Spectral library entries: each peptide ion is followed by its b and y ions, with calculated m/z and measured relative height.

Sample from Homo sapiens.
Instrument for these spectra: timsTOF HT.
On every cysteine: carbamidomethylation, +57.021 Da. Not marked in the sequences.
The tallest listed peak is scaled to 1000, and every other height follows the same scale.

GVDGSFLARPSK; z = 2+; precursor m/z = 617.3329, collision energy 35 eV
331.198/365 [y3]
416.178/533 [b5]
558.336/350 [y5]
563.246/307 [b6]
671.420/869 [y6]
747.367/343 [b8]
818.488/445 [y7]
905.520/212 [y8]
962.542/730 [y9]
1077.569/1000 [y10]
1087.553/299 [b11]

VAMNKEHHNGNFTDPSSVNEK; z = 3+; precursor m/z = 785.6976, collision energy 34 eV
276.155/1000 [y2]
302.153/172 [b3]
531.251/301 [b9^2]
616.783/656 [b11^2]
673.334/626 [b6]
760.384/184 [y7]
773.350/356 [y14^2]
798.355/558 [b14^2]
810.393/350 [b7]
841.880/436 [y15^2]
906.401/767 [y16^2]
976.458/380 [y9]
1027.470/399 [y18^2]
1104.990/497 [b20^2]
1123.527/203 [y10]

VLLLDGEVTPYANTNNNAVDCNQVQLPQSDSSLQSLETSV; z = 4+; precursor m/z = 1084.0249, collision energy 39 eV
306.166/1000 [y3]
435.209/546 [y4]
611.376/132 [b6]
635.325/333 [y6]
740.419/345 [b7]
763.383/598 [y7]
839.487/351 [b8]
876.467/281 [y8]
940.535/483 [b9]
963.499/402 [y9]
1165.558/667 [y11]
1477.702/782 [y14]

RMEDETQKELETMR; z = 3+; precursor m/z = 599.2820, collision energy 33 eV
288.149/458 [b2]
407.207/608 [y3]
417.191/276 [b3]
453.739/301 [y7^2]
509.735/453 [b8^2]
517.769/202 [y8^2]
532.218/387 [b4]
536.250/196 [y4]
568.292/249 [y9^2]
574.256/290 [b9^2]
630.798/284 [b10^2]
632.814/265 [y10^2]
649.334/785 [y5]
661.261/196 [b5]
690.327/282 [y11^2]
695.319/207 [b11^2]
745.843/279 [b12^2]
754.849/315 [y12^2]
762.309/307 [b6]
778.376/1000 [y6]
820.369/130 [y13^2]
890.367/254 [b7]
906.471/193 [y7]
1018.462/257 [b8]
1034.530/657 [y8]
1135.578/180 [y9]
1147.505/160 [b9]
1490.679/108 [b12]